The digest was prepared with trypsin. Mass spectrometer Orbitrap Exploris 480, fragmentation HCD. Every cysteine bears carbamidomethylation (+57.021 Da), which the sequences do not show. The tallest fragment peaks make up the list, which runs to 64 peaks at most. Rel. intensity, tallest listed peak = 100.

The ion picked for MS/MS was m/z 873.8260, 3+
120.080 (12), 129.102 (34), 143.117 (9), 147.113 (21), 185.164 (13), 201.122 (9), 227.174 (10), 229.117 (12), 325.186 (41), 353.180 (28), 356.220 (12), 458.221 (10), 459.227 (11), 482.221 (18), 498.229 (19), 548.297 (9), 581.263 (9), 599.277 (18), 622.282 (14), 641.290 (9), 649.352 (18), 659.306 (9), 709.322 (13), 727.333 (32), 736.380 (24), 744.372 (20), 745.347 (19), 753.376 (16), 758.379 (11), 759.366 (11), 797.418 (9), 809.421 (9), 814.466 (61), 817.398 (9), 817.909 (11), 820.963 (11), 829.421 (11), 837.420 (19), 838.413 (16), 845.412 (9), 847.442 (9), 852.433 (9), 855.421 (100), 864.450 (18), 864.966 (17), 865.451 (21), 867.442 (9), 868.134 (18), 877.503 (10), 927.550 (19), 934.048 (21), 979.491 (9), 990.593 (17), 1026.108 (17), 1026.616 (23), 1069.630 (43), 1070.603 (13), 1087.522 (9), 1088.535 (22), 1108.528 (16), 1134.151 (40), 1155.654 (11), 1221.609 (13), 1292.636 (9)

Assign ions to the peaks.
147.113 [y1], 814.466 [y7], 927.550 [y8], 1026.616 [y9], 1155.654 [y10], 820.963 [y14++], 877.503 [y15++], 934.048 [y16++], 990.593 [y17++], 1026.108 [y18++], 1069.630 [y19++], 1134.151 [y20++], 353.180 [b4], 482.221 [b5], 753.376 [b8], 797.418 [b15++], 129.102 [y1-H2O], 622.282 [b7-H2O], 325.186 [a4], 868.134 [p-NH3+++], 458.221 [int(LQES)]

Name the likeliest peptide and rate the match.
* [-17.0265]-QAAVESAILLKNDKEVLPLQESLK, probability 99%

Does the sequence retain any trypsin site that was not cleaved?
2, namely after K11 and K14.

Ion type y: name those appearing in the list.
y1, y7, y8, y9, y10, y14, y15, y16, y17, y18, y19 and y20.

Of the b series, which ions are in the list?
b4, b5, b8 and b15.